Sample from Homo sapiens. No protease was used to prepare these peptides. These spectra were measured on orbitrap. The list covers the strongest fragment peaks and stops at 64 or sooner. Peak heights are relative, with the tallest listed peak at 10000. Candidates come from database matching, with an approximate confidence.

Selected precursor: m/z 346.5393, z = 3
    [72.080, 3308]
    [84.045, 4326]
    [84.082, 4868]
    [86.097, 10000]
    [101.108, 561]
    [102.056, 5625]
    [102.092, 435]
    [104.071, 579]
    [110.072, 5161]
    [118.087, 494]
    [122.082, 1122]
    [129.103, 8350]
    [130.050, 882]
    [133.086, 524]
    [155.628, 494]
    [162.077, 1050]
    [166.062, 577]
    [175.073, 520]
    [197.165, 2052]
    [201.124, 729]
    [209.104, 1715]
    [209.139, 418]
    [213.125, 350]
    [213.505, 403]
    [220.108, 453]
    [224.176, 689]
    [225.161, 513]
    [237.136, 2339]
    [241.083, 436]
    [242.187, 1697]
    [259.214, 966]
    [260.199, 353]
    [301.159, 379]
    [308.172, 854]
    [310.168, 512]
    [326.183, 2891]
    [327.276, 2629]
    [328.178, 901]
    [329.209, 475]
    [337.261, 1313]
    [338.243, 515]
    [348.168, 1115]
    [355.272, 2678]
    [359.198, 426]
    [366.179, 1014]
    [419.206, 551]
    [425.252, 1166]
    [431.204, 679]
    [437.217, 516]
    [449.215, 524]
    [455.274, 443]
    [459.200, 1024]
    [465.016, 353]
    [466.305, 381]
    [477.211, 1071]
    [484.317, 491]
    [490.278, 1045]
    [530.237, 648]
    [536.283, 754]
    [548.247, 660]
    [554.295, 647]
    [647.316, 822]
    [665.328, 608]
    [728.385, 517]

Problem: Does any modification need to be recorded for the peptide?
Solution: No modification to report.

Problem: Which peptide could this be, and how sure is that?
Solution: KLIEEVHAV
Confidence: 0.99

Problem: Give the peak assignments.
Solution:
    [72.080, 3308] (imm V)
    [84.045, 4326] (imm E-H2O)
    [84.082, 4868] (imm K-NH3)
    [86.097, 10000] (imm L/I)
    [101.108, 561] (a1)
    [102.056, 5625] (imm E)
    [102.092, 435] (none)
    [104.071, 579] (none)
    [110.072, 5161] (imm H)
    [118.087, 494] (y1)
    [122.082, 1122] (none)
    [129.103, 8350] (none)
    [130.050, 882] (none)
    [133.086, 524] (none)
    [155.628, 494] (none)
    [162.077, 1050] (none)
    [166.062, 577] (none)
    [175.073, 520] (none)
    [197.165, 2052] (none)
    [201.124, 729] (none)
    [209.104, 1715] (int HA)
    [209.139, 418] (int VH-CO)
    [213.125, 350] (none)
    [213.505, 403] (none)
    [220.108, 453] (none)
    [224.176, 689] (b2-H2O)
    [225.161, 513] (b2-NH3)
    [237.136, 2339] (int VH)
    [241.083, 436] (none)
    [242.187, 1697] (b2)
    [259.214, 966] (none)
    [260.199, 353] (none)
    [301.159, 379] (none)
    [308.172, 854] (y3-H2O)
    [310.168, 512] (none)
    [326.183, 2891] (y3)
    [327.276, 2629] (a3)
    [328.178, 901] (none)
    [329.209, 475] (none)
    [337.261, 1313] (b3-H2O)
    [338.243, 515] (b3-NH3)
    [348.168, 1115] (int EVH-H2O)
    [355.272, 2678] (b3)
    [359.198, 426] (none)
    [366.179, 1014] (int EVH)
    [419.206, 551] (none)
    [425.252, 1166] (y4)
    [431.204, 679] (none)
    [437.217, 516] (int EVHA)
    [449.215, 524] (none)
    [455.274, 443] (none)
    [459.200, 1024] (none)
    [465.016, 353] (none)
    [466.305, 381] (b4-H2O)
    [477.211, 1071] (none)
    [484.317, 491] (b4)
    [490.278, 1045] (none)
    [530.237, 648] (none)
    [536.283, 754] (y5-H2O)
    [548.247, 660] (none)
    [554.295, 647] (y5)
    [647.316, 822] (none)
    [665.328, 608] (y6-H2O)
    [728.385, 517] (none)

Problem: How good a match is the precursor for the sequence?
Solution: The deviation from the calculated m/z of 346.5378 is +4.2 ppm.

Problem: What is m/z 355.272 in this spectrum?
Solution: m/z 355.272: b3, the first 3 residues (KLI), charge 1+.

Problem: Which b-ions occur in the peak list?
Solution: b2, b3 and b4.